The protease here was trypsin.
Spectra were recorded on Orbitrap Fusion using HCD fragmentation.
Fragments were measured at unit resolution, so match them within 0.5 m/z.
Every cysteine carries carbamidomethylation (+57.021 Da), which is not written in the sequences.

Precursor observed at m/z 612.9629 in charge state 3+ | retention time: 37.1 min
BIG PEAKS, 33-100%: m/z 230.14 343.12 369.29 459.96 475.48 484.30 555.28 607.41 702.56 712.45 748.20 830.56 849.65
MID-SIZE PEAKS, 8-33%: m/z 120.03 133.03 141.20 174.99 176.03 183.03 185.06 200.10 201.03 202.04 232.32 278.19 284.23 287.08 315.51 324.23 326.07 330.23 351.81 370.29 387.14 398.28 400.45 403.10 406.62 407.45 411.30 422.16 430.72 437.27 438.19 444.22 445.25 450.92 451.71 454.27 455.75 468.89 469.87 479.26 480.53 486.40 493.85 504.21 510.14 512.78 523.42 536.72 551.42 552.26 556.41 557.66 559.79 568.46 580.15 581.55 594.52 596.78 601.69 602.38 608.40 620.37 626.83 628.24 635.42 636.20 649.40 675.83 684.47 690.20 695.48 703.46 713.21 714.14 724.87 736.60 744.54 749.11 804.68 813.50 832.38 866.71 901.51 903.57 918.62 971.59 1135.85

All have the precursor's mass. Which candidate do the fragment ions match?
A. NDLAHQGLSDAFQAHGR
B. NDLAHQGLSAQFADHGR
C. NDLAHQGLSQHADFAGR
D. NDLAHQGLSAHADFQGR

The answer is B, NDLAHQGLSAQFADHGR.

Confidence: 99%
Explained peaks: 369.29 (y3), 607.41 (precursor-H2O(3+)), 555.28 (y5), 702.56 (y6), 230.14 (b2), 484.30 (y4), 343.12 (b3), 712.45 (y13(2+)), 459.96 (b9-H2O(2+)), 849.65 (b8), 830.56 (y7), 748.20 (y14(2+)), 475.48 (y13(3+)), 536.72 (y15(3+)), 703.46 (y6 isotope), 580.15 (y11(2+)), 120.03 (immonium F), 568.46 (b11(2+)), 370.29 (y3 isotope), 468.89 (b9(2+)), 551.42 (b5 or y10(2+)), 804.68 (y15(2+)), 556.41 (y5 isotope), 901.51 (y8), 232.32 (y2)